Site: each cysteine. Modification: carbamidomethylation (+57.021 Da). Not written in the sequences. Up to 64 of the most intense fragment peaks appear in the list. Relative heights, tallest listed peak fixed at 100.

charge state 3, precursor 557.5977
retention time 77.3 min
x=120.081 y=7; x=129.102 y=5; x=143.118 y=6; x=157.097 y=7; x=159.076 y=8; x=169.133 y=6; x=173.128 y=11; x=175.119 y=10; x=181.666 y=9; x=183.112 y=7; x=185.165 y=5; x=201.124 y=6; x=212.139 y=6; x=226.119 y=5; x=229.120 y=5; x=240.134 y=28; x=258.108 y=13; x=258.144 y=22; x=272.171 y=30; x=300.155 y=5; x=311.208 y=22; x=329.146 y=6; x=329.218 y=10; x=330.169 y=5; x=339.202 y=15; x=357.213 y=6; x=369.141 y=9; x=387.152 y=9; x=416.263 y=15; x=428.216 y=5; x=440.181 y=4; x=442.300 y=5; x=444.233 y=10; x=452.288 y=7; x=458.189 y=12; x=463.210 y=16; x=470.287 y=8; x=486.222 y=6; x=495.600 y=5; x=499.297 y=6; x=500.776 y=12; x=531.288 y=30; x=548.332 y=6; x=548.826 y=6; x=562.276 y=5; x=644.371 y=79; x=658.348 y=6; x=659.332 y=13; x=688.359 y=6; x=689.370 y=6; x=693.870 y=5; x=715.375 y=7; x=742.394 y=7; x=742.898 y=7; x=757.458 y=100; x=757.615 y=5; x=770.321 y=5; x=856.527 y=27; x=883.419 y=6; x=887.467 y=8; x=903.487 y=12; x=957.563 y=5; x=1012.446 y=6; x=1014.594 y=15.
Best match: FCDHPLLEPVGACR - 0.90
Modified residues: only the fixed ones | Molecular formula: C72H111N21O21S2 | Share of listed intensity explained: 10% | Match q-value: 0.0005 | Protein match: NADH-quinone oxidoreductase subunit G (nuoG, P9WIV9) | Position in protein: 48-61 | Organism: Mycobacterium tuberculosis | Precursor neutral mass: 1669.771 Da | Stretches of unproven order: F1-L6, G11-C13
Interpreted peaks:
x=120.081 y=7 <immonium F>; x=129.102 y=5 <?>; x=143.118 y=6 <?>; x=157.097 y=7 <?>; x=159.076 y=8 <?>; x=169.133 y=6 <?>; x=173.128 y=11 <?>; x=175.119 y=10 <y1>; x=181.666 y=9 <?>; x=183.112 y=7 <?>; x=185.165 y=5 <?>; x=201.124 y=6 <?>; x=212.139 y=6 <?>; x=226.119 y=5 <?>; x=229.120 y=5 <?>; x=240.134 y=28 <?>; x=258.108 y=13 <?>; x=258.144 y=22 <?>; x=272.171 y=30 <?>; x=300.155 y=5 <?>; x=311.208 y=22 <?>; x=329.146 y=6 <?>; x=329.218 y=10 <?>; x=330.169 y=5 <y6 2+>; x=339.202 y=15 <?>; x=357.213 y=6 <?>; x=369.141 y=9 <?>; x=387.152 y=9 <?>; x=416.263 y=15 <?>; x=428.216 y=5 <?>; x=440.181 y=4 <?>; x=442.300 y=5 <?>; x=444.233 y=10 <?>; x=452.288 y=7 <?>; x=458.189 y=12 <?>; x=463.210 y=16 <y4>; x=470.287 y=8 <?>; x=486.222 y=6 <?>; x=495.600 y=5 <?>; x=499.297 y=6 <?>; x=500.776 y=12 <?>; x=531.288 y=30 <?>; x=548.332 y=6 <?>; x=548.826 y=6 <?>; x=562.276 y=5 <y5>; x=644.371 y=79 <?>; x=658.348 y=6 <?>; x=659.332 y=13 <y6>; x=688.359 y=6 <?>; x=689.370 y=6 <?>; x=693.870 y=5 <?>; x=715.375 y=7 <?>; x=742.394 y=7 <?>; x=742.898 y=7 <?>; x=757.458 y=100 <?>; x=757.615 y=5 <?>; x=770.321 y=5 <b6>; x=856.527 y=27 <?>; x=883.419 y=6 <b7>; x=887.467 y=8 <?>; x=903.487 y=12 <?>; x=957.563 y=5 <?>; x=1012.446 y=6 <b8>; x=1014.594 y=15 <?>.
Another precursor seems to contribute: VGTVIIDQLR [z=2] - b2 157.097, b3 258.144, b4 357.213, y3 416.263, y4 531.288, y5 644.371, y6 757.458, y7 856.527, y9 1014.594

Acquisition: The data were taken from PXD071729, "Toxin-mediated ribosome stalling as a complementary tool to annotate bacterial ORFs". Organism of origin: Mycobacterium tuberculosis H37Rv. The proteins underwent trypsin digestion. Data were collected on Orbitrap Eclipse.